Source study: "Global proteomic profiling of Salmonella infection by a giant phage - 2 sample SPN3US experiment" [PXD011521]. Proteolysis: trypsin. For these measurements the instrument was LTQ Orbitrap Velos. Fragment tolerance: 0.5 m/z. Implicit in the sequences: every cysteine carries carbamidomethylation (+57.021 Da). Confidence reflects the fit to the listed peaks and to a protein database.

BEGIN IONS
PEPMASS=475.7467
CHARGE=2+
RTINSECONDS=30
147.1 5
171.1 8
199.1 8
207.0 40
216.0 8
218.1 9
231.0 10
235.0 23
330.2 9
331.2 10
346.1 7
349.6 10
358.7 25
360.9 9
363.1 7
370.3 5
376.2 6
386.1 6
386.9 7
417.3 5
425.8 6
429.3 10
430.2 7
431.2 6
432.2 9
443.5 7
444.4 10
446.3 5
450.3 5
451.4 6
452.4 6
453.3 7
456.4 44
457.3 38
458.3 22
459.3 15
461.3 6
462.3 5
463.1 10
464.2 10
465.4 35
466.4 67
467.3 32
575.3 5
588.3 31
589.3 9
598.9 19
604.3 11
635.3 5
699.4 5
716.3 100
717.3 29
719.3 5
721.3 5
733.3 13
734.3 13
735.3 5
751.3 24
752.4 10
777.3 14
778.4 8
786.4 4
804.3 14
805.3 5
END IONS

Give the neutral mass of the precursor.
(m/z − 1.00728) × 2 = 949.479 Da.

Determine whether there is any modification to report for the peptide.
No reportable modification.

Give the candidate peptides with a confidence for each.
1) SFQEQLAK [confident, 99%]

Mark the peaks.
y1+ 147.1 | a2+ 207.0 | y2+ 218.1 | b2+ 235.0 | y3+ 331.2 | b3-NH3+ 346.1 | y6++ 358.7 | b3+ 363.1 | y7++ 432.2 | y4+ 459.3 | prec-H2O++ 466.4 | y5+ 588.3 | y5+ isotope 589.3 | y6-NH3+ 699.4 | y6+ 716.3 | y6+ isotope 717.3 | b6+ 733.3 | b7+ 804.3 | b7+ isotope 805.3

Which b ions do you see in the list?
b2, b3, b6 and b7.

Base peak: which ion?
m/z 716.3 is assigned as y6+, that is, the last 6 residues (QEQLAK), charge 1+.

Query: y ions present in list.
y1, y2, y3, y4, y5, y6 and y7.